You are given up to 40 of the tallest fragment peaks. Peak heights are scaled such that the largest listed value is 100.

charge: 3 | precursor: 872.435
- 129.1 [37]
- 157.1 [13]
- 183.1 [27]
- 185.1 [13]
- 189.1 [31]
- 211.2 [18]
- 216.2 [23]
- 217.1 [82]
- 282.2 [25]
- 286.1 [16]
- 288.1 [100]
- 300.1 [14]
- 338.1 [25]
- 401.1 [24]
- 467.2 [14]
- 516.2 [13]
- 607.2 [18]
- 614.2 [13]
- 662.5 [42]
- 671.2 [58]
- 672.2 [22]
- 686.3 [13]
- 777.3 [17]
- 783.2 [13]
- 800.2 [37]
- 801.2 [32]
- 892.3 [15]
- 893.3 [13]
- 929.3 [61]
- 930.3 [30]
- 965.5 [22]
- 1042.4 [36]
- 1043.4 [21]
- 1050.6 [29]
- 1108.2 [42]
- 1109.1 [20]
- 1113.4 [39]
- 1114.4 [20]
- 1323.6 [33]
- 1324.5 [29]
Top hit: SEALDGIDYSKIPLALEEGFEYR
Confidence: 99%
Chemical formula: C118H179N27O40 | Calculated mass: 2614.2803 Da | Intensity explained: 75% | Bonds covered: 14 of 22 | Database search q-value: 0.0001 | Order not shown by the fragments: S1-E2, G6-I7, D8-I12, P13-L14, Y22-R23
What each peak is:
- 129.1 [37] = ?
- 157.1 [13] = y1-18
- 183.1 [27] = ?
- 185.1 [13] = ?
- 189.1 [31] = a2
- 211.2 [18] = ?
- 216.2 [23] = ?
- 217.1 [82] = b2
- 282.2 [25] = ?
- 286.1 [16] = ?
- 288.1 [100] = b3
- 300.1 [14] = ?
- 338.1 [25] = y2
- 401.1 [24] = b4
- 467.2 [14] = y3
- 516.2 [13] = b5
- 607.2 [18] = ?
- 614.2 [13] = y4
- 662.5 [42] = y11^2
- 671.2 [58] = y5
- 672.2 [22] = y5 iso1
- 686.3 [13] = b7
- 777.3 [17] = ?
- 783.2 [13] = b8-18 or y6-17
- 800.2 [37] = y6
- 801.2 [32] = ?
- 892.3 [15] = ?
- 893.3 [13] = ?
- 929.3 [61] = y7
- 930.3 [30] = y7 iso1
- 965.5 [22] = y16^2
- 1042.4 [36] = y8
- 1043.4 [21] = y8 iso1
- 1050.6 [29] = y18^2
- 1108.2 [42] = y19^2
- 1109.1 [20] = ?
- 1113.4 [39] = y9
- 1114.4 [20] = y9 iso1
- 1323.6 [33] = y11
- 1324.5 [29] = y11 iso1

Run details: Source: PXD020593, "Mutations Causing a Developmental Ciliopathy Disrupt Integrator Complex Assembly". Organisms in this study: Drosophila melanogaster and Homo sapiens. The digestion used trypsin. MS/MS acquired on Orbitrap Fusion. The fragment scans are low resolution (about ±0.5 m/z).